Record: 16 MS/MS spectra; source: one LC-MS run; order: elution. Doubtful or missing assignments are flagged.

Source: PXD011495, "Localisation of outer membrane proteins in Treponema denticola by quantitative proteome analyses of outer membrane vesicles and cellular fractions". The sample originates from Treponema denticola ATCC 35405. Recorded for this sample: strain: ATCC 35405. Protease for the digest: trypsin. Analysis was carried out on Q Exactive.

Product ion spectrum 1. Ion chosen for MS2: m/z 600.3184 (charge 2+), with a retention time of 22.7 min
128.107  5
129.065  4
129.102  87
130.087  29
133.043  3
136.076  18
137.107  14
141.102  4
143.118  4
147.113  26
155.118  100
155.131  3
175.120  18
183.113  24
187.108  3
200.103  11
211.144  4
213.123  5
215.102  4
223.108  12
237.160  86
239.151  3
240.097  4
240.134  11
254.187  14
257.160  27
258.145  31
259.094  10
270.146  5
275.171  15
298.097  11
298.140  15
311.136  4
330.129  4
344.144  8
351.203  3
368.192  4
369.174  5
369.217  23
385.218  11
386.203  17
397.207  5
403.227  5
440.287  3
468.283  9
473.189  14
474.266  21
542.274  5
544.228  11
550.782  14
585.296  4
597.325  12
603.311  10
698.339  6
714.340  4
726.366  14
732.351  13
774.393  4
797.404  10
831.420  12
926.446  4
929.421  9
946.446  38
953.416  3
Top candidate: (+26)-VKDVEEAQQK, 90%
Mods: an acetaldehyde adduct on the N-terminus
Monoisotopic mass: 1198.6194 Da
Backbone bonds with an ion: 8 of 9
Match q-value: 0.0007
Protein: Flagellar motor switch protein FliG (fliG, F7IVH0)
Location: 315-324
Fragment ions:
129.102: y1-H2O
130.087: y1-NH3
147.113: y1
187.108: int DV-CO
200.103: int AQ
215.102: int DV
237.160: b2-NH3
254.187: b2
257.160: y2-H2O
258.145: y2-NH3
259.094: int EE
275.171: y2
330.129: int EEA
344.144: int DVE
351.203: b3-H2O
369.217: b3
385.218: y3-H2O
386.203: y3-NH3
403.227: y3
440.287: a4
468.283: b4
473.189: int DVEE
474.266: y4
585.296: y5-H2O
597.325: b5
603.311: y5
714.340: y6-H2O
726.366: b6
732.351: y6
797.404: b7
831.420: y7
929.421: y8-NH3
946.446: y8

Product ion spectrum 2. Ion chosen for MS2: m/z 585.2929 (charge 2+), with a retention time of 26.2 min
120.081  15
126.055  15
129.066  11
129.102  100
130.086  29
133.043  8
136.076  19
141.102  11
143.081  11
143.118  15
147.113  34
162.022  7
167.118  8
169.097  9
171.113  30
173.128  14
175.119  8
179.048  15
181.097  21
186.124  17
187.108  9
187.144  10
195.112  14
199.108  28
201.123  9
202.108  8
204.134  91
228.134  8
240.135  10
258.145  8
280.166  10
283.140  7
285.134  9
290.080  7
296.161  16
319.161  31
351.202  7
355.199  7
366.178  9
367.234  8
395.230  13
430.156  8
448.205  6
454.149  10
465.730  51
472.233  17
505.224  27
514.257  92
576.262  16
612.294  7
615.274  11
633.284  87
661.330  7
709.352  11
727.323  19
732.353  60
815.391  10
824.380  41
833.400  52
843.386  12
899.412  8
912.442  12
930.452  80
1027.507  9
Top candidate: AAPPTVGAGEDGK, 99%
Mods: none
Monoisotopic mass: 1168.5724 Da
Backbone bonds with an ion: 11 of 12
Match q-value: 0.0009
Protein: Major outer sheath protein (TDE_0405, F7IWF6)
Location: 247-259
Fragment ions:
129.066: int GA
129.102: y1-H2O
130.086: y1-NH3
141.102: int AP-CO
143.081: b2
147.113: y1
167.118: int PP-CO
169.097: int AP
171.113: int PT-CO
173.128: int TV-CO
181.097: int PT-H2O
186.124: y2-H2O
187.108: y2-NH3
195.112: int PP
199.108: int PT
201.123: int TV
204.134: y2
228.134: int VGA
240.135: b3
258.145: int TVG
296.161: int PPT
319.161: y3
355.199: int PTVG
395.230: int PPTV
448.205: y4
465.730: y10²⁺
505.224: y5
514.257: y11²⁺
576.262: y6
615.274: y7-H2O
633.284: y7
732.353: y8
815.391: y9-H2O
833.400: y9
912.442: y10-H2O
930.452: y10
1027.507: y11

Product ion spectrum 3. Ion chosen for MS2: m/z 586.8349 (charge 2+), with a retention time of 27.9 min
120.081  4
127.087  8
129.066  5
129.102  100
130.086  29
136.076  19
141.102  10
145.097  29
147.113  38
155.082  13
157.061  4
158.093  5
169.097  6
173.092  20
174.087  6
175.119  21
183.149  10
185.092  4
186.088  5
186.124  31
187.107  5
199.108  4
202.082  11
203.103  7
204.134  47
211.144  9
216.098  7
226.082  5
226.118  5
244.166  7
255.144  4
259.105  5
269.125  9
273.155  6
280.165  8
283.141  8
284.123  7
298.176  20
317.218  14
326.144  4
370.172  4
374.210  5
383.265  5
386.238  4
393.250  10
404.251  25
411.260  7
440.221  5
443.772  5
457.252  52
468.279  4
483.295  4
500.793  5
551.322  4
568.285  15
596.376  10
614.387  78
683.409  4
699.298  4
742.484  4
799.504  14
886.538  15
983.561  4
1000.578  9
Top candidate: ATNSGKPLSLGK, 99%
Mods: none
Monoisotopic mass: 1171.6561 Da
Backbone bonds with an ion: 10 of 11
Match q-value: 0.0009
Protein: Lipoprotein, putative (TDE_1584, Q73MC5)
Location: 182-193
Fragment ions:
129.102: y1-H2O
130.086: y1-NH3
145.097: a2
147.113: y1
155.082: b2-H2O
173.092: b2
174.087: int NS-CO
183.149: int PL-CO
186.124: y2-H2O
187.107: y2-NH3
202.082: int NS
204.134: y2
211.144: int PL
216.098: int TN
255.144: int SGK-H2O
259.105: int NSG
269.125: b3-H2O
273.155: int SGK
280.165: int PLS-H2O
298.176: int PLS
317.218: y3
386.238: y4-H2O
404.251: y4
411.260: int PLSL
443.772: y9²⁺
468.279: int PLSLG
500.793: y10²⁺
551.322: y11²⁺
596.376: y6-H2O
614.387: y6
742.484: y7
799.504: y8
886.538: y9
983.561: y10-NH3
1000.578: y10

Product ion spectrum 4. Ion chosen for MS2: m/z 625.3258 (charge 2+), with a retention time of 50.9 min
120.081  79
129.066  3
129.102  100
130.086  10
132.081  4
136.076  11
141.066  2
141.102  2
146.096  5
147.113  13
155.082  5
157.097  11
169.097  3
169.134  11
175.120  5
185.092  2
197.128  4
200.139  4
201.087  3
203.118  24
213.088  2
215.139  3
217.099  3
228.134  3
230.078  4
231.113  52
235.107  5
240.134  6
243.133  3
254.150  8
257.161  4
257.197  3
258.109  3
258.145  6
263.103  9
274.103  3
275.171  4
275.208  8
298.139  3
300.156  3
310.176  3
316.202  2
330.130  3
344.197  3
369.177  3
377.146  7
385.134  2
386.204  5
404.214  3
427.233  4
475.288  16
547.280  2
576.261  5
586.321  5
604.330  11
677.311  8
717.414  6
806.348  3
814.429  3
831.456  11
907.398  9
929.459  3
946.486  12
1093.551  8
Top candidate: GVFDNLEGE(me)KK, 85%; none of these, 15%
Mods: methylation on E9
Monoisotopic mass: 1248.6350 Da
Backbone bonds with an ion: 8 of 10
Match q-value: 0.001
Protein: Pyruvate ferredoxin/flavodoxin oxidoreductase family protein (TDE_0665, Q73PY0)
Location: 386-396
Fragment ions:
120.081: immonium F
129.102: a2
130.086: y1-NH3
147.113: y1
157.097: b2
200.139: int NL-CO
201.087: int GE(me)
215.139: int LE-CO
228.134: int NL
230.078: int DN
235.107: int FD-CO
243.133: int LE
257.197: y2-H2O
263.103: int FD
275.208: y2
300.156: int LEG
330.130: int EGE(me)
377.146: int FDN
475.288: y4
547.280: y9²⁺
586.321: y5-H2O
604.330: y5
717.414: y6
814.429: y7-NH3
831.456: y7
929.459: y8-NH3
946.486: y8
1093.551: y9

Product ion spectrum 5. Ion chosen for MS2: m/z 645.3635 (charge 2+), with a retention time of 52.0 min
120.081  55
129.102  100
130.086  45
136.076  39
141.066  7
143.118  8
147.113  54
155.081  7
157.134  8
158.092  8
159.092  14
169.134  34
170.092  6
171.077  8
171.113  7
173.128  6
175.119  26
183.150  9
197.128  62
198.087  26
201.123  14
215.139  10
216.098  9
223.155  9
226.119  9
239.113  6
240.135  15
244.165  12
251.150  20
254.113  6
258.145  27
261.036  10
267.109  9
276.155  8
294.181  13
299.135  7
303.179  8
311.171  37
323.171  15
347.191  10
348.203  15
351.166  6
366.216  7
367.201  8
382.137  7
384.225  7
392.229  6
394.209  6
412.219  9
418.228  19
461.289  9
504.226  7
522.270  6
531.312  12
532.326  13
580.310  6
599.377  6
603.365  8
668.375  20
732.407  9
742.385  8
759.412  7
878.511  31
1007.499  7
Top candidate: (+26)-LGNTPLHIAAEK, 85%; none of these, 15%
Mods: an acetaldehyde adduct on the N-terminus
Monoisotopic mass: 1288.7139 Da
Backbone bonds with an ion: 9 of 11
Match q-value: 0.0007
Protein: Ankyrin repeat protein (TDE_2693, Q73J83)
Location: 479-490
Fragment ions:
129.102: y1-H2O
130.086: y1-NH3
147.113: y1
169.134: a2
197.128: b2
258.145: y2-H2O
276.155: y2
311.171: b3
347.191: y3
348.203: int PLH
384.225: a4
394.209: b4-H2O
412.219: b4
418.228: y4
461.289: int PLHI
531.312: y5
532.326: int PLHIA
603.365: int PLHIAA
668.375: y6
742.385: b7-NH3
759.412: b7
878.511: y8

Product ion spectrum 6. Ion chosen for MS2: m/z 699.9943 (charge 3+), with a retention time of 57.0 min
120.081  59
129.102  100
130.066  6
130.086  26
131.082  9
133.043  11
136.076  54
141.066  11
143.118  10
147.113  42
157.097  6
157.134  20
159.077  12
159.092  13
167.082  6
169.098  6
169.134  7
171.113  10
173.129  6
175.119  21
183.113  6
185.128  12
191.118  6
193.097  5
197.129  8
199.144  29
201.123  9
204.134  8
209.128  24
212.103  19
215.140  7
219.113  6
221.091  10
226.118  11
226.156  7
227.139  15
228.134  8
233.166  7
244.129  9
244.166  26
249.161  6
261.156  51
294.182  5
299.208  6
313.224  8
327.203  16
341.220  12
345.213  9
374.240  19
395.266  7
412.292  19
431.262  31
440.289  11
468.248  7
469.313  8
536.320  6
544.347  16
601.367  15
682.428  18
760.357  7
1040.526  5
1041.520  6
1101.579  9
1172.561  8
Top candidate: ASAFIDNDKM(ox)NLYESSFK with an M+2 precursor, 85%; none of these, 15%
Mods: oxidation on M10
Monoisotopic mass: 2094.9568 Da
Backbone bonds with an ion: 5 of 17
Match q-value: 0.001
Protein: Translocation and assembly module TamB C-terminal domain-containing protein (TDE_2600, Q73JH5)
Location: 848-865
Fragment ions:
120.081: immonium F
129.102: y1-H2O
130.086: y1-NH3
131.082: a2
136.076: immonium Y
141.066: b2-H2O
147.113: y1
159.077: b2
212.103: b3-H2O
294.182: y2
468.248: y4
760.357: y6

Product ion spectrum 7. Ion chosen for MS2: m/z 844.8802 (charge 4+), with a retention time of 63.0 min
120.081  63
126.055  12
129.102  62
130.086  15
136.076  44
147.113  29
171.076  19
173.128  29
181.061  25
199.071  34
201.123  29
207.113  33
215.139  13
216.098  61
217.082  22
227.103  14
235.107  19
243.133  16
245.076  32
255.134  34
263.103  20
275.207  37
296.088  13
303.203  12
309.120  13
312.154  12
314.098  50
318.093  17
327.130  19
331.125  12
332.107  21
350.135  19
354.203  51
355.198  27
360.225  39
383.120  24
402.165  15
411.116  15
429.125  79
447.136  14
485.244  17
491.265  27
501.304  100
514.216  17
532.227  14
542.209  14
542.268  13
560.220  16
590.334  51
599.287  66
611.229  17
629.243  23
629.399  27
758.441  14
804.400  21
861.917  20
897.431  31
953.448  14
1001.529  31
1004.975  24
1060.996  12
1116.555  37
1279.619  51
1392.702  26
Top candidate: ESDDLSFDESLESQADSQLYDNEEKPEKK with an M+1 precursor, 99%
Mods: none
Monoisotopic mass: 3374.4798 Da
Backbone bonds with an ion: 17 of 28
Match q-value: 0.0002
Protein: LysM domain protein (TDE_2281, Q73KD7)
Location: 140-168
Fragment ions:
120.081: immonium F
129.102: y1-H2O
130.086: y1-NH3
136.076: immonium Y
147.113: y1
173.128: int LS-CO
199.071: b2-H2O
201.123: int LS
207.113: int SF-CO
215.139: int LE-CO
216.098: int SQ
217.082: b2
227.103: int PE
235.107: int SF
243.133: int LE
245.076: int DE
263.103: int FD
275.207: y2
314.098: b3-H2O
318.093: int SDD
331.125: int DSQ
332.107: b3
350.135: int SFD
355.198: int EKP
402.165: int SQAD
429.125: b4-H2O
447.136: b4
501.304: y4
532.227: a5
542.209: b5-H2O
560.220: b5
629.243: b6-H2O
629.399: y5
758.441: y6
804.400: y13²⁺
861.917: y14²⁺
897.431: y15²⁺
1001.529: y8
1004.975: y17²⁺
1116.555: y9
1279.619: y10
1392.702: y11

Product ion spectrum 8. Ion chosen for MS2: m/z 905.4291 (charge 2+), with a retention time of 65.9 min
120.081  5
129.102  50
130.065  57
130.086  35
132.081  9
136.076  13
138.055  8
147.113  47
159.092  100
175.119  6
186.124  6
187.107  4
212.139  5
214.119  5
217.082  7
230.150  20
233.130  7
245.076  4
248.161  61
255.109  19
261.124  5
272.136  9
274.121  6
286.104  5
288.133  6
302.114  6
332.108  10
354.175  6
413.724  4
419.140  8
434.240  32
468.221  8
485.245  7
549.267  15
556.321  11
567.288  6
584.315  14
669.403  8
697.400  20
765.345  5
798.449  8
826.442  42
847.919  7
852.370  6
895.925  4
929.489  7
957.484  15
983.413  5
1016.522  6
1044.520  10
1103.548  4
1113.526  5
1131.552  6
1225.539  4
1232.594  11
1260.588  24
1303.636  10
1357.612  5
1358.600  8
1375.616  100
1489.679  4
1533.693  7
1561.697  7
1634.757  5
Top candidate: DRVNVLEMSSEDWTK with an M+1 precursor, 99%
Mods: none
Monoisotopic mass: 1807.8411 Da
Backbone bonds with an ion: 12 of 14
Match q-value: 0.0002
Protein: Lipoprotein (TDE_2188, Q73KM9)
Location: 483-497
Fragment ions:
129.102: y1-H2O
130.086: y1-NH3
147.113: y1
159.092: immonium W
186.124: int VN-CO
214.119: int VN
217.082: int SE
230.150: y2-H2O
245.076: int ED
248.161: y2
255.109: b2-NH3
272.136: b2
274.121: int DW-CO
288.133: int WT
302.114: int DW
332.108: int SED
354.175: b3-NH3
413.724: b7²⁺
419.140: int SSED
434.240: y3
468.221: b4-NH3
485.245: b4
549.267: y4
556.321: a5
567.288: b5-NH3
584.315: b5
669.403: a6
697.400: b6
765.345: y6
798.449: a7
826.442: b7
852.370: y7
895.925: precursor-H2O²⁺
929.489: a8
957.484: b8
983.413: y8
1016.522: a9
1044.520: b9
1103.548: a10
1131.552: b10
1225.539: y10
1232.594: a11
1260.588: b11
1357.612: b12-H2O
1358.600: b12-NH3
1375.616: b12
1533.693: a13
1561.697: b13

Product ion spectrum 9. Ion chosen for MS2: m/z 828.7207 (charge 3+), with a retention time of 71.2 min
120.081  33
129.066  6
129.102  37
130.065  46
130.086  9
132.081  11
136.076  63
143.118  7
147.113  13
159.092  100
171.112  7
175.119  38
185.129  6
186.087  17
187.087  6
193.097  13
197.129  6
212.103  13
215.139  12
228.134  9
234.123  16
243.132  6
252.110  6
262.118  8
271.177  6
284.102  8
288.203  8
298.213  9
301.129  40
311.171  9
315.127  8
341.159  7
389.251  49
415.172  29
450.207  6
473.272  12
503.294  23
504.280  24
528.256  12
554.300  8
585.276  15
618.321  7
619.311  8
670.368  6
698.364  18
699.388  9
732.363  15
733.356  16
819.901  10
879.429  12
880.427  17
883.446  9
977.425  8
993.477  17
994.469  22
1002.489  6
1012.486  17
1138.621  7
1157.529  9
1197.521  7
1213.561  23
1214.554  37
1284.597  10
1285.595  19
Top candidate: YHNIGIGQEWAGYN(deam)FNDNTIR with an M+1 precursor, 40%; YHNIGIGQEWAGYNFNDN(deam)TIR with an M+1 precursor, 25%; YHNIGIGQEWAGYNFN(deam)DNTIR with an M+1 precursor, 20%; none of these, 15%
Protein: Oligopeptide/dipeptide ABC transporter, periplasmic peptide-binding protein, putative (TDE_0985, Q73P15)
Location: 396-416
Fragment ions (top candidate):
120.081: immonium F
129.066: int AG
136.076: immonium Y
143.118: int IG-CO
159.092: immonium W
171.112: int IG
175.119: y1
186.087: int GQ
197.129: int TI-H2O
215.139: int TI
228.134: int NI
234.123: int FN-CO
252.110: int HN
262.118: int FN
271.177: y2-NH3
288.203: y2
301.129: b2
315.127: int GQE
389.251: y3
415.172: b3
503.294: y4
528.256: b4
585.276: b5
618.321: y5
670.368: a6
698.364: b6
732.363: y6
879.429: y7
880.427: y7 M+1
883.446: b8
977.425: y8-NH3
994.469: y8
1012.486: b9
1157.529: y9
1197.521: y10-NH3
1214.554: y10
1285.595: y11

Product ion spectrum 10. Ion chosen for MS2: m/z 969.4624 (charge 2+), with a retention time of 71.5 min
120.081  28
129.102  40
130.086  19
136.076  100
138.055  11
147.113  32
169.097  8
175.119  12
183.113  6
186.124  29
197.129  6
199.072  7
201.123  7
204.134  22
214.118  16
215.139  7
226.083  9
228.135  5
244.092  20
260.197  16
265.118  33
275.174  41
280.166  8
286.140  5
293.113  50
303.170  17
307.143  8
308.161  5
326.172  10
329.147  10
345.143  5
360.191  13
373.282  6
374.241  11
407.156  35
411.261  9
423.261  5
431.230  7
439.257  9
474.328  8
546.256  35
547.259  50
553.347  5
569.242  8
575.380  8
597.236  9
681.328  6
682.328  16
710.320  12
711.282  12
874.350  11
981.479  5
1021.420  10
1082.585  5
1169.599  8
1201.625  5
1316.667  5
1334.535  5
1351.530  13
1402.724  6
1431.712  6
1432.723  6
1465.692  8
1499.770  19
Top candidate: YENVDFSYNETTTILK with an M+1 precursor, 99%
Mods: none
Monoisotopic mass: 1935.9102 Da
Backbone bonds with an ion: 11 of 15
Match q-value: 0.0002
Protein: ABC transporter, ATP-binding/permease protein (TDE_2264, Q73KF4)
Location: 361-376
Fragment ions:
120.081: immonium F
129.102: y1-H2O
130.086: y1-NH3
136.076: immonium Y
147.113: y1
260.197: y2
265.118: a2
293.113: b2
329.147: int NVD
345.143: int NET
373.282: y3
407.156: b3
474.328: y4
575.380: y5
1082.585: y9
1169.599: y10
1316.667: y11
1431.712: y12
1432.723: y12 M+1

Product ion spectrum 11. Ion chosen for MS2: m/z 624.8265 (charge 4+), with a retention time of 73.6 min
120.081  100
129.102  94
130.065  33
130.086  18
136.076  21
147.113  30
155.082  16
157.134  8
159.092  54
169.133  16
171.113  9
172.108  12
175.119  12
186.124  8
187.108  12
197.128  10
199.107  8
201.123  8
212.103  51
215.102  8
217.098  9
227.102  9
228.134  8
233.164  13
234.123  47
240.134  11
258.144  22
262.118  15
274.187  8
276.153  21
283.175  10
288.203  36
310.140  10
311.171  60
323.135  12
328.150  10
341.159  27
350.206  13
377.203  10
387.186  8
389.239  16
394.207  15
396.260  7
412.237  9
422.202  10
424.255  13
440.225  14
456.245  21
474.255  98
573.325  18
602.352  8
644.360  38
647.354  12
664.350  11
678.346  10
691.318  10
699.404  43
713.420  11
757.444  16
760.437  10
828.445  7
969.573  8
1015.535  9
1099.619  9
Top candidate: NFKWDKPVPGWVAE(me)EPNVIEK, 80%; NFKWDKPVPGWVAEE(me)PNVIEK, 5%; none of these, 15%
Positional isomers that this scan does not fully resolve.
Protein: Lipoprotein (TDE_0731, Q73PR5)
Location: 45-65
Fragment ions (top candidate):
120.081: immonium F
129.102: y1-H2O
130.086: y1-NH3
147.113: y1
159.092: immonium W
234.123: a2
258.144: y2-H2O
262.118: b2
276.153: y2
311.171: int PNV
341.159: int PGW
350.206: y6²⁺
389.239: y3
424.255: int PNVI
440.225: int VPGW
456.245: int NVIE
602.352: y5
664.350: y11²⁺
678.346: b11²⁺
691.318: b5
699.404: y6
828.445: y7
1015.535: b8

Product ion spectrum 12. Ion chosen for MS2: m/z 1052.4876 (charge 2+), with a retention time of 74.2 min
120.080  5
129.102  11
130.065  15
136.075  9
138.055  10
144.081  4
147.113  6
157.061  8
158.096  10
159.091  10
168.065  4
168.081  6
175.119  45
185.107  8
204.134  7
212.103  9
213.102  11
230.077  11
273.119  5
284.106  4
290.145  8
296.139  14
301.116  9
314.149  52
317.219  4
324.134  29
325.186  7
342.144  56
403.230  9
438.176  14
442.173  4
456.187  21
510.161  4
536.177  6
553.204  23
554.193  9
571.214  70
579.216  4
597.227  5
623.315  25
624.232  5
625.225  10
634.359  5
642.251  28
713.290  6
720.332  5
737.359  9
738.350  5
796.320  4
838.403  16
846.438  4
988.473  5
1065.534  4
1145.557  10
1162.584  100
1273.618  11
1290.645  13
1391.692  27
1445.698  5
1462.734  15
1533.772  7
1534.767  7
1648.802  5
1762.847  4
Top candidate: (+26)-EWNDAATQPNITNGYIDR, 70%; none of these, 30%
Fragment ions:
136.075: immonium Y
159.091: immonium W
175.119: y1
212.103: int PN
230.077: int ND
273.119: y2-NH3
290.145: y2
301.116: int NDA
314.149: a2
324.134: b2-H2O
325.186: int PNI
342.144: b2
403.230: y3
438.176: b3-H2O
456.187: b3
553.204: b4-H2O
554.193: b4-NH3
571.214: b4
623.315: y5
625.225: b5-NH3
642.251: b5
713.290: b6
720.332: y6-NH3
737.359: y6
796.320: b7-H2O
838.403: y7
1065.534: y9
1145.557: y10-NH3
1162.584: y10
1273.618: y11-NH3
1290.645: y11
1391.692: y12
1445.698: y13-NH3
1462.734: y13
1533.772: y14
1534.767: y14 M+1
1648.802: y15
1762.847: y16

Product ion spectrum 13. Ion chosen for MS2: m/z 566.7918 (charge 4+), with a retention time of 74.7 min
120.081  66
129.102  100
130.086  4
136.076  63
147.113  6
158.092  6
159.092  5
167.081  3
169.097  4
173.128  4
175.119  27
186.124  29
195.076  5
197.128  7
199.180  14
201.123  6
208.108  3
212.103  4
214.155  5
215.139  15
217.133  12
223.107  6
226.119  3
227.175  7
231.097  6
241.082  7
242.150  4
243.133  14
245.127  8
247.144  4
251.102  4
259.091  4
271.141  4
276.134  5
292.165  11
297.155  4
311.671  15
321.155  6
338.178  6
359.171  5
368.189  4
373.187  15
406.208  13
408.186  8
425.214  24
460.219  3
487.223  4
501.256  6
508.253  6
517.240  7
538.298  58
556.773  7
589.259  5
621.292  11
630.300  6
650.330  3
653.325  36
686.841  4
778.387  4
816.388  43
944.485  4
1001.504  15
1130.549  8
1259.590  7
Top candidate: YKNPFQLLEEGKYDISYR with an M+1 precursor, 99%
Mods: none
Monoisotopic mass: 2262.1321 Da
Backbone bonds with an ion: 14 of 17
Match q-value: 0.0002
Protein: Conserved domain protein (TDE_1664, Q73M46)
Location: 77-94
Fragment ions:
120.081: immonium F
136.076: immonium Y
158.092: y1-NH3
173.128: int IS-CO
175.119: y1
186.124: int GK
199.180: int LL-CO
201.123: int IS
212.103: int NP
214.155: int QL-CO
215.139: int LE-CO
217.133: int PF-CO
223.107: int SY-CO
227.175: int LL
231.097: int EE-CO
241.082: int EE-H2O
242.150: int QL
243.133: int LE
245.127: int PF
251.102: int SY
259.091: int EE
276.134: int FQ
292.165: b2
321.155: y2-NH3
359.171: int NPF
373.187: int PFQ
406.208: b3
408.186: y3-NH3
425.214: y3
501.256: y8²⁺
538.298: y4
556.773: y9-H2O²⁺
621.292: y10-H2O²⁺
630.300: y10²⁺
650.330: b5
653.325: y5
686.841: y11²⁺
778.387: b6
816.388: y6
944.485: y7
1001.504: y8
1130.549: y9
1259.590: y10

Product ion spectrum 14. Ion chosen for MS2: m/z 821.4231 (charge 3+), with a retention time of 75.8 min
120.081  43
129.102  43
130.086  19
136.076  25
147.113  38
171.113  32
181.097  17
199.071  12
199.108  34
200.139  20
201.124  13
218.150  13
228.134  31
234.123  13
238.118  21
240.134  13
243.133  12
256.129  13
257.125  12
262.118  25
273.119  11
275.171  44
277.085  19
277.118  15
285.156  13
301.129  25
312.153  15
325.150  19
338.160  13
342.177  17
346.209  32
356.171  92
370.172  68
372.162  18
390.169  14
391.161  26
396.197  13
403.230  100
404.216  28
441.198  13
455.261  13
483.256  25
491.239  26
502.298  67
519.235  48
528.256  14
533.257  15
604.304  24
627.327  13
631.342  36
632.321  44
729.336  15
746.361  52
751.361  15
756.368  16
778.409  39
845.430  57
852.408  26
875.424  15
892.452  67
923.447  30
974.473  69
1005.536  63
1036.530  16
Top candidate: FAHYLNVEPTGNIINFEVGAGAK with an M+1 precursor, 98%
Mods: none
Monoisotopic mass: 2460.2438 Da
Backbone bonds with an ion: 16 of 22
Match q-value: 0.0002
Protein: Modulator of DNA gyrase family protein (TDE_1310, Q73N46)
Location: 320-342
Fragment ions:
120.081: immonium F
129.102: y1-H2O
130.086: y1-NH3
136.076: immonium Y
147.113: y1
171.113: int PT-CO
181.097: int PT-H2O
199.108: int PT
200.139: y2-H2O
201.124: y2-NH3
218.150: y2
228.134: int LN
234.123: int NF-CO
238.118: int PTG-H2O
256.129: int PTG
257.125: int GAGA
262.118: int NF
273.119: int TGN
275.171: y3
277.118: int FE
285.156: int GNI
301.129: int HY
338.160: b3-H2O
346.209: y4
356.171: b3
370.172: int PTGN
391.161: int NFE
403.230: y5
455.261: int NIIN
483.256: int PTGNI
491.239: a4
502.298: y6
519.235: b4
528.256: int HYLN
631.342: y7
632.321: b5
729.336: b6-NH3
746.361: b6
778.409: y8
845.430: b7
875.424: y9-NH3
892.452: y9
974.473: b8
1005.536: y10

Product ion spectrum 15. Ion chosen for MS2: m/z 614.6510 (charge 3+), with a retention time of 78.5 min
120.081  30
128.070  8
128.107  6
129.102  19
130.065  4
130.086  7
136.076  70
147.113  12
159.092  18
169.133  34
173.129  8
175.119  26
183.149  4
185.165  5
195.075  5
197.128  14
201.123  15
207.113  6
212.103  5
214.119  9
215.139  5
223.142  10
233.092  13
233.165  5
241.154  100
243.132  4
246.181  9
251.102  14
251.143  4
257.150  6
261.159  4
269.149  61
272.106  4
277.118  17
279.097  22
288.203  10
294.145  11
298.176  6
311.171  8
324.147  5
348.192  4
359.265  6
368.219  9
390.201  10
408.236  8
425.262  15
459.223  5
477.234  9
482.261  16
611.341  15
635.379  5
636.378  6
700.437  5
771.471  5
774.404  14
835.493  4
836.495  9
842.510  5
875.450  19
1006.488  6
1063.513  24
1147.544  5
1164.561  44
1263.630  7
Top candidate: (+26)-ELVNPVTGMTYWHIR, 85%; none of these, 15%
Mods: an acetaldehyde adduct on the N-terminus
Monoisotopic mass: 1840.9294 Da
Backbone bonds with an ion: 13 of 14
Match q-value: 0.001
Protein: Uncharacterized protein (TDE_1483, Q73MM5)
Location: 12-26
Fragment ions:
128.070: a1
136.076: immonium Y
159.092: immonium W
169.133: int PV-CO
173.129: int VT-CO
175.119: y1
197.128: int PV
201.123: int VT
212.103: int NP
214.119: int VN
241.154: a2
269.149: b2
288.203: y2
298.176: int PVT
311.171: int VNP
324.147: int WH
368.219: b3
408.236: y3-NH3
425.262: y3
482.261: b4
611.341: y4
774.404: y5
875.450: y6
1006.488: y7
1063.513: y8
1147.544: y9-NH3
1164.561: y9
1263.630: y10

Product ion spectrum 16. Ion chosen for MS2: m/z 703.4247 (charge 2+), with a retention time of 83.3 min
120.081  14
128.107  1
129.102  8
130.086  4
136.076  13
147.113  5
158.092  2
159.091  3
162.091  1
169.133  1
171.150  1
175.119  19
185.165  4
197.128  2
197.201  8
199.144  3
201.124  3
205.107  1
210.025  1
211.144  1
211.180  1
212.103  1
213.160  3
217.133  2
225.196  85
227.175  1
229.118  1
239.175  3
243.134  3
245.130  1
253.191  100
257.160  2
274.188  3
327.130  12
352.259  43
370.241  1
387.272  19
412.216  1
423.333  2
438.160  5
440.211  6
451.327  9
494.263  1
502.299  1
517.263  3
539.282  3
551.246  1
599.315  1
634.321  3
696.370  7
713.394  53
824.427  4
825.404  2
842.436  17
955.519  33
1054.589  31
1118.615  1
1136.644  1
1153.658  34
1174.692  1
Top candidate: (+26)-ILVVLEPNDIVR, 90%
Mods: an acetaldehyde adduct on the N-terminus
Monoisotopic mass: 1404.8341 Da
Backbone bonds with an ion: 9 of 11
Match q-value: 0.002
Protein: DNA gyrase subunit B (gyrB, O87545)
Location: 59-70
Fragment ions:
158.092: y1-NH3
171.150: int VV-CO
175.119: y1
185.165: int LV-CO
199.144: int VV
201.124: int DI-CO
212.103: int PN
213.160: int LV
225.196: a2
229.118: int DI
243.134: int LE
253.191: b2
257.160: y2-NH3
274.188: y2
327.130: int PND
352.259: b3
370.241: y3-NH3
387.272: y3
423.333: a4
440.211: int PNDI
451.327: b4
502.299: y4
539.282: int PNDIV
599.315: y5-NH3
696.370: y6-NH3
713.394: y6
824.427: y7-H2O
825.404: y7-NH3
842.436: y7
955.519: y8
1054.589: y9
1153.658: y10